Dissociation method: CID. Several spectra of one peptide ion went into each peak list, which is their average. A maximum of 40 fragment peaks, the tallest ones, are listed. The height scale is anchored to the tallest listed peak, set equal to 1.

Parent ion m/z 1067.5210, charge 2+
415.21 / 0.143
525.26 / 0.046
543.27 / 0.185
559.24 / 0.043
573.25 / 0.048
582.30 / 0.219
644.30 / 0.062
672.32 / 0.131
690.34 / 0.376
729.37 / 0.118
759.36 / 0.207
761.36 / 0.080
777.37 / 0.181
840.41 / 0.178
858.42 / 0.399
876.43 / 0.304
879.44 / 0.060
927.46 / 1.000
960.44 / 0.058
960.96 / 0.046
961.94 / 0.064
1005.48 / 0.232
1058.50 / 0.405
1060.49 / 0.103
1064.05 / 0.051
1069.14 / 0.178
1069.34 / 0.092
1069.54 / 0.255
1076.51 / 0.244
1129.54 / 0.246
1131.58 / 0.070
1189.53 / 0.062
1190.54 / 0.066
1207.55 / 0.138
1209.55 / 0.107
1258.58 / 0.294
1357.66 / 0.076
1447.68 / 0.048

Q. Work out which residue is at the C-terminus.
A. Arginine (R)

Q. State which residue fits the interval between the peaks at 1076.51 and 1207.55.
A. Spacing 131.04 -> methionine (M), residue mass 131.04.

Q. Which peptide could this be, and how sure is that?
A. TIAEQFSVEAMPTFLFM(ox)R - 99%

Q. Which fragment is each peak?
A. y4 582.30, y5 729.37, y7 927.46, y8 1058.50, y9 1129.54, y10 1258.58, y16(2+) 960.44, b4 415.21, b5 543.27, b6 690.34, b7 777.37, b8 876.43, b9 1005.48, b10 1076.51, b11 1207.55, b5-18 525.26, b6-18 672.32, b7-18 759.36, b8-18 858.42, b11-18 1189.53, b11-18 13C 1190.54

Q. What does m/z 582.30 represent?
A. Peak at m/z 582.30, assigned y4: the last 4 residues (LFMR), charge 1+.

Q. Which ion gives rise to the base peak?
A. What appears at m/z 927.46 is y7, namely the last 7 residues (PTFLFMR), charge 1+.